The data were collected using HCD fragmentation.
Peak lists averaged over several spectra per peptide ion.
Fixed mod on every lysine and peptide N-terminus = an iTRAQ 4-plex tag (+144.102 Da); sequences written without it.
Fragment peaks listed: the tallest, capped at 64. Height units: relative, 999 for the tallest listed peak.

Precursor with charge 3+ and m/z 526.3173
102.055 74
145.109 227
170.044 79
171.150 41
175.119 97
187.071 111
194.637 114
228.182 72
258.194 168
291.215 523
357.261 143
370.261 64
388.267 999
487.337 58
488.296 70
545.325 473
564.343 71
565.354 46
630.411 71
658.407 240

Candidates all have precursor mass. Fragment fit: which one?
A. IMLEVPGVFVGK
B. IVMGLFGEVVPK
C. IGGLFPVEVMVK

Answer: B, IVMGLFGEVVPK.

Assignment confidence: 99%
Ions assigned:
E immonium	102.055
intact tag	145.109
internal GE	187.071
y2^2	194.637
b1	258.194
y1	291.215
b2	357.261
y2-18	370.261
y2	388.267
y3	487.337
b3	488.296
b4	545.325
a5	630.411
b5	658.407